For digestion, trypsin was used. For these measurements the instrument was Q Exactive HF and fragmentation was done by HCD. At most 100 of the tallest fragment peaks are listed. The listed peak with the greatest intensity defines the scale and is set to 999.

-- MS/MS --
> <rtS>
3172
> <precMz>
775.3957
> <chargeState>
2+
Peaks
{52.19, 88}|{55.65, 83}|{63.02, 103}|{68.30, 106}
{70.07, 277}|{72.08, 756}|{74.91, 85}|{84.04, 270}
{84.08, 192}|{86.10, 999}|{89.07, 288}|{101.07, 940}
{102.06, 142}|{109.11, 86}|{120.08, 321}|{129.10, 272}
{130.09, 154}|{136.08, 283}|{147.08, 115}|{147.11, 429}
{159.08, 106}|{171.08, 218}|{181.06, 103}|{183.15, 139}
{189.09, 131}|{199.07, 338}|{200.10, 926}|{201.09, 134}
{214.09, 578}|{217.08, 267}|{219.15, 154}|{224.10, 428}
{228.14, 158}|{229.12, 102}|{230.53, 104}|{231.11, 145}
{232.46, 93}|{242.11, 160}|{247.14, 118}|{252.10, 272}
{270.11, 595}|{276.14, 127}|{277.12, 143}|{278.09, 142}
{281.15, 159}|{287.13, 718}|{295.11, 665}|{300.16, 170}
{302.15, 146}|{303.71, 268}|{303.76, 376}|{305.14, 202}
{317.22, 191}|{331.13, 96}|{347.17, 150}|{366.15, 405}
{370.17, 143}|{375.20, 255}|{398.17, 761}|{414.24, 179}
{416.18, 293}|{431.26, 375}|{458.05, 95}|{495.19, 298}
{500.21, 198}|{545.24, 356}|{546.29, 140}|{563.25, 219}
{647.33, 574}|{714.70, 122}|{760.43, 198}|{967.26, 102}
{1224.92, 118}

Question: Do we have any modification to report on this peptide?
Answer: No reportable modification.

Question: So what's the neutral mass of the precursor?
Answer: Result 1548.777 Da; calc: (m/z − 1.00728) × 2.

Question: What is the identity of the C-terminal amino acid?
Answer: Lysine, K.

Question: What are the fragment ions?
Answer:
147.11,y1
317.22,y3
431.26,y4
546.29,y5
647.33,y6
760.43,y7
217.08,b2
416.18,b4
563.25,b5
129.10,y1-H2O
130.09,y1-NH3
414.24,y4-NH3
199.07,b2-H2O
270.11,b3-H2O
398.17,b4-H2O
545.24,b5-H2O
102.06,a1
189.09,a2
287.13,internal SAQ
347.17,internal AQF
375.20,internal QFV
72.08,imm. V
84.04,imm. E-H2O
84.08,imm. K-NH3
86.10,imm. L/I
101.07,imm. Q
120.08,imm. F

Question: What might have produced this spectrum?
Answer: ESAQFVQITDNGLK (confidence 0.99)